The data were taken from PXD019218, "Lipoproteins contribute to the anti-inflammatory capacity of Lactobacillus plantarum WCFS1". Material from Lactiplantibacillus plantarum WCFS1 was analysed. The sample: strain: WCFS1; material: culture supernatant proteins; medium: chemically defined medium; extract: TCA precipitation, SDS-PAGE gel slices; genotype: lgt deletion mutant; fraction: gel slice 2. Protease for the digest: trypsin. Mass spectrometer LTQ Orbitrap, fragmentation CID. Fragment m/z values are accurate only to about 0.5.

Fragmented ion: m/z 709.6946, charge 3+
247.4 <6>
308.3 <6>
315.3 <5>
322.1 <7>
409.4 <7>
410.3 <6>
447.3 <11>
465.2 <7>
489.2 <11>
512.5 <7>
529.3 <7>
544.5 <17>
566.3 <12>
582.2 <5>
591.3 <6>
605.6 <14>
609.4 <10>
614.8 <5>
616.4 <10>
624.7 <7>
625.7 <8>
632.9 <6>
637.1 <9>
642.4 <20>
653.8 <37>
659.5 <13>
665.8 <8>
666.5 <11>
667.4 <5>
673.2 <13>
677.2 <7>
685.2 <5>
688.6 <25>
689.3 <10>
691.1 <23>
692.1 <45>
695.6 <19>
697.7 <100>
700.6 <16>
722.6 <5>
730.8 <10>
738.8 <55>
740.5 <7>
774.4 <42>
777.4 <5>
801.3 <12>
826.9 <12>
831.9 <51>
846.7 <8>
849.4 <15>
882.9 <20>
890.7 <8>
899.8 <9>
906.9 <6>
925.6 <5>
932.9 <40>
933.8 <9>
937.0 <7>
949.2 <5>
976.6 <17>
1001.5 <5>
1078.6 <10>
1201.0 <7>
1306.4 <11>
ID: DFTTDAAVPSAVDYNLTKAK - very likely
Monoisotopic mass: 2126.0532 Da
Error: +4.1 ppm
Share of listed intensity explained: 29%
Bond coverage: 7 of 19
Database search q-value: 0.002
Organism: Lactiplantibacillus plantarum
Stretches of unproven order: D1-F2, A7-V8, S10-L16, T17-K20
Explained peaks:
738.8  y14²⁺
831.9  y16²⁺
774.4  y15²⁺
932.9  y18²⁺
653.8  y12²⁺
605.6  y11²⁺
447.3  y4
637.1  b13-H2O²⁺
465.2  b4